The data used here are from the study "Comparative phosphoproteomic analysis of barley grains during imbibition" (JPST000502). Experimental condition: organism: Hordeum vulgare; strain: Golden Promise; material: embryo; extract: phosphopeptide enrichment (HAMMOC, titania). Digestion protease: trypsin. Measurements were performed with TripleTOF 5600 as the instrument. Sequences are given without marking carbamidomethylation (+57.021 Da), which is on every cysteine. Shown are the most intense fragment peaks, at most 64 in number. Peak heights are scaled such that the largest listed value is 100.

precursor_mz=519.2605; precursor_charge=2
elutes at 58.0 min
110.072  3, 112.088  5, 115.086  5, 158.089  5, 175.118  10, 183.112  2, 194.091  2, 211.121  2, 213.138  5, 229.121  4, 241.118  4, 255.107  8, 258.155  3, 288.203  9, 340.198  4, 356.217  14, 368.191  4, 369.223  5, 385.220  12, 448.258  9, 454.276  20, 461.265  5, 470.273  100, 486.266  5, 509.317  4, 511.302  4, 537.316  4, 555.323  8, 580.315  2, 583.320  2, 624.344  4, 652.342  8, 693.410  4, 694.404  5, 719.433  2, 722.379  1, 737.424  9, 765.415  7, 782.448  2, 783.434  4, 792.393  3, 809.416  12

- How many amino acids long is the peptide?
  8 amino acid residues.

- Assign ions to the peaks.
  y1+ +R 175.118 | y2+ +I 288.203 | y6+ 809.416 | b2+ +LD 229.121 | b3+ +R 385.220 | b4+ +T 486.266 | b5+ +P 583.320 | y4-H3PO4+ 454.276 | y5-H3PO4+ 555.323 | y6-H3PO4++ 356.217 | b3-NH3+ 368.191 | b6-H3PO4+ 652.342 | b7-H3PO4+ 765.415 | precursor-H3PO4++ 470.273 | internal RT 258.155 | immonium R-NH3 112.088

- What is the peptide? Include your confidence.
  LDRTPS[Phospho]IR
How sure: 98%
Runners-up: none close